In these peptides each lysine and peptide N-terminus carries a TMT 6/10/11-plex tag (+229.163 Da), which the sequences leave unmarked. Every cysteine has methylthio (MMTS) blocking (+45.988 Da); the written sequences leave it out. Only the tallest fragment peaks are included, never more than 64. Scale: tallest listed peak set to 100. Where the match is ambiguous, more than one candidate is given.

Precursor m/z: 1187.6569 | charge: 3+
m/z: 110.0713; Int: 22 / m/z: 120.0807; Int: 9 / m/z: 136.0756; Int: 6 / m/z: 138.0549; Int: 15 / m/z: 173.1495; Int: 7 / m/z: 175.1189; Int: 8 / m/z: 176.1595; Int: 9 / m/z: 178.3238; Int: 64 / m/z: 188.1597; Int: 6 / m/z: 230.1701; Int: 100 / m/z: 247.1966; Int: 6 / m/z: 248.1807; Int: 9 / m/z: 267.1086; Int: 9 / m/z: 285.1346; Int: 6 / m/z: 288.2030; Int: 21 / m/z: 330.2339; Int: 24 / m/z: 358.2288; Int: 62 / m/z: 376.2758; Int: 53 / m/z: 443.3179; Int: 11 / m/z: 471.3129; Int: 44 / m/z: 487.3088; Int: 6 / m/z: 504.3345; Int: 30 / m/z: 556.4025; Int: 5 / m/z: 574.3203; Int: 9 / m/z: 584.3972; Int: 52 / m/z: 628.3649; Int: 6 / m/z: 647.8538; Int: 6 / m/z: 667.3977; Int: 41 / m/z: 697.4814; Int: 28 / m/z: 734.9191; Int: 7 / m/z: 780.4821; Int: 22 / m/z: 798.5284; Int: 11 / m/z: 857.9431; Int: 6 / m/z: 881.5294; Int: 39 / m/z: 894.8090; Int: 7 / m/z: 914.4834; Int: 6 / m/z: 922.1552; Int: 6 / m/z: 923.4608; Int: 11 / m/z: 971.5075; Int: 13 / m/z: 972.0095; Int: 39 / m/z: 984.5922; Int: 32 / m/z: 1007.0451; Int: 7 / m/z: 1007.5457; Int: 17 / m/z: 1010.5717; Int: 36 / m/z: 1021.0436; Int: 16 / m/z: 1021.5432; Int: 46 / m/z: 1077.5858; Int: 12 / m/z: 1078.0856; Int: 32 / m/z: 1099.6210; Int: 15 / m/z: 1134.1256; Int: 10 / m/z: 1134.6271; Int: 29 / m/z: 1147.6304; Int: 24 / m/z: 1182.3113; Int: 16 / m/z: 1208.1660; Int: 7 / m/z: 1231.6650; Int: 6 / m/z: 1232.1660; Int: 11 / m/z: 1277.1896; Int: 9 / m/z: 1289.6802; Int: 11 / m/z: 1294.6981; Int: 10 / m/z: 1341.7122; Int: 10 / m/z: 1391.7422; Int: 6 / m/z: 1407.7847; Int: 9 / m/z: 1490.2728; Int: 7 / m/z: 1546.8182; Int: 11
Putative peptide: QLLLTADDRVNPCIGGVILFHETLYQK
How sure: secure
Formula: C155[13C]8H264N38[15N]2O44S2; Calculated mass: 3559.9301 Da; Precursor mass error: +5.3 ppm; Matched intensity: 66%; Bonds covered: 22 of 26; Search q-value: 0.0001; Order not shown by the fragments: A6-D7, V10-N11, P12-C13
What each peak is: y1 +K 376.2758; y2 +Q 504.3345; y3 +Y 667.3977; y4 +L 780.4821; y5 +T 881.5294; y6 +E 1010.5717; y7 +H 1147.6304; y7²⁺ 574.3203; y8 +F 1294.6981; y8²⁺ 647.8538; y9 +L 1407.7847; y19²⁺ 1231.6650; b1 +Q 358.2288; b2 +L 471.3129; b3 +L 584.3972; b4 +L 697.4814; b5 +T 798.5284; b7 +AD 984.5922; b8 +D 1099.6210; b9²⁺ +R 628.3649; b11²⁺ +VN 734.9191; b13²⁺ +PC 857.9431; b14²⁺ +I 914.4834; b16²⁺ +GG 971.5075; b17²⁺ +V 1021.0436; b18²⁺ +I 1077.5858; b19²⁺ +L 1134.1256; y2-NH3 487.3088; a1 330.2339; a2 443.3179; a3 556.4025; internal-HE 267.1086; internal-FH 285.1346; H immonium 110.0713; F immonium 120.0807; Y immonium 136.0756; tag ion 230.1701; y19²⁺ iso1 1232.1660

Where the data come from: The analysed material came from Mus musculus. Recorded for this sample: strain: C57BL/6J; material: quadriceps muscle; extract: TiO2 phosphopeptide enrichment (acetyl-lysine flow-through); sex: male; mixed groups: young, aged, aged + Corylin, pooled reference. Digestion of the proteins employed trypsin. Instrument | Orbitrap Fusion Lumos.